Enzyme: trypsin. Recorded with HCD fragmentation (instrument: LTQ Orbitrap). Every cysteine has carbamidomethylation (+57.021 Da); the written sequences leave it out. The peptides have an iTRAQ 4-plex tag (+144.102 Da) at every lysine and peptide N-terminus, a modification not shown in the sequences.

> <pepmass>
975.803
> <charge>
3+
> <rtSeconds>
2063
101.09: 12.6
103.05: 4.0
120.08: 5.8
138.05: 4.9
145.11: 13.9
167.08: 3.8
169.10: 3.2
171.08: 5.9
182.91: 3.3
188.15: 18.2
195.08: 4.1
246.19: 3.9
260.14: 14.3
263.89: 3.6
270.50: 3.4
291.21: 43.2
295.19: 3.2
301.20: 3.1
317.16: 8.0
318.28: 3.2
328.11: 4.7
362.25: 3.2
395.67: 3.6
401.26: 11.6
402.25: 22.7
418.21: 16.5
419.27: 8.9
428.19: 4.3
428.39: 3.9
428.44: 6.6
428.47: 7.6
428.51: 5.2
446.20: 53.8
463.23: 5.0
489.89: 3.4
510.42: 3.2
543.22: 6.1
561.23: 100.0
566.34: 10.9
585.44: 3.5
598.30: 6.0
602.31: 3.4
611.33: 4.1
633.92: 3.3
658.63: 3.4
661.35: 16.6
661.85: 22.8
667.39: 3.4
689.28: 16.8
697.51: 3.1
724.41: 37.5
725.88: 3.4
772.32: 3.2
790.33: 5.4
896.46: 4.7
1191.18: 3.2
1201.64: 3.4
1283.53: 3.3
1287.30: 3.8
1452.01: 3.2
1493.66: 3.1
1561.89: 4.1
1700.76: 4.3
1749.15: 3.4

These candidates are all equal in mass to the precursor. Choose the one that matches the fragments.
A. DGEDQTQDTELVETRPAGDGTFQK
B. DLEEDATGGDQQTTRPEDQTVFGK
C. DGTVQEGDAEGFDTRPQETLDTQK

A, sequence DGEDQTQDTELVETRPAGDGTFQK.

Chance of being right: 0.99
Fragment annotation: 561.23 b4, 446.20 b3, 291.21 y1, 724.41 y5, 661.85 y11++ iso1, 402.25 y2-NH3, 689.28 b5, 661.35 y11++, 418.21 a3, 260.14 b1, 145.11 intact tag, 401.26 y2-H2O, 566.34 y3, 419.27 y2, 317.16 b2, 543.22 b4-H2O, 120.08 immonium F, 790.33 b6, 896.46 y7, 428.19 b3-H2O, 725.88 y12++, 667.39 y4, 169.10 int. PA, 772.32 b6-H2O